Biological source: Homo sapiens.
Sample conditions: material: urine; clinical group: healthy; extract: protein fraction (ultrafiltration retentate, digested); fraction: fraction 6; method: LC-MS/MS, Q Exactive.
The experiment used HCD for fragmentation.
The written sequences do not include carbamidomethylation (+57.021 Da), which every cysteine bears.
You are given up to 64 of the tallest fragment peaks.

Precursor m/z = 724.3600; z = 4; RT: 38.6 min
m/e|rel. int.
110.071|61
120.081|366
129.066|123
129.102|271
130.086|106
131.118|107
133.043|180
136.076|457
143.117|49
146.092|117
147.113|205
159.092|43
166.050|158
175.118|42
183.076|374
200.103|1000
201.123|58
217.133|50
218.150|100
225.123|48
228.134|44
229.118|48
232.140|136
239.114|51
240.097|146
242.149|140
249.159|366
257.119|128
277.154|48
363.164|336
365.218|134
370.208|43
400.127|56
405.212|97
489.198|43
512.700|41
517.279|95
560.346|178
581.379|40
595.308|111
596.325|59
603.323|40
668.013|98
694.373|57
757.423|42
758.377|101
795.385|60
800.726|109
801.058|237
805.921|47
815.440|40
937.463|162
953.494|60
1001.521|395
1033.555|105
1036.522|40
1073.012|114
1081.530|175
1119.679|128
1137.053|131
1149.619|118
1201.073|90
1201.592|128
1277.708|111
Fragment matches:
147.11	y1 +K
218.15	y2 +A
365.22	y3 +F
595.31	y5 +TE
694.37	y6 +V
937.46	y8 +NE
1036.52	y9 +V
1149.62	y10 +L
1277.71	y11 +K
757.42	y13(2+) +HV
1001.52	y17(2+)
668.01	y17(3+)
1081.53	y18(2+) +C
200.10	b2 +AQ
363.16	b3 +Y
800.73	b20(3+)
129.10	y1-H2O
130.09	y1-NH3
201.12	y2-NH3
805.92	y14-H2O(2+)
1073.01	y18-NH3(2+)
1137.05	y19-NH3(2+)
1201.07	y20-NH3(2+)
183.08	b2-NH3
229.12	int EV
242.15	int LQ
249.16	int YL-CO
277.15	int YL
370.21	int LQQ
405.21	int QYL
489.20	int PFED
110.07	imm H
120.08	imm F
133.04	imm C(cam)
136.08	imm Y
801.06	b20(3+) iso1
Sequences that fit:
- AQYLQQCPFEDHVKLVNEVTEFAK via the M+1 peak (85%)
Mods: only the fixed ones
Theoretical neutral mass: 2892.4116 Da
Bond coverage: 15 of 23
Protein: Albumin (ALB, P02768)
Location: 52-75
Organism: Homo sapiens
Precursor neutral mass: 2893.411 Da (M+1 peak)
Residues the ladder does not order: A1-Q2, L4-Q6, P8-D11, H12-V13, N17-E18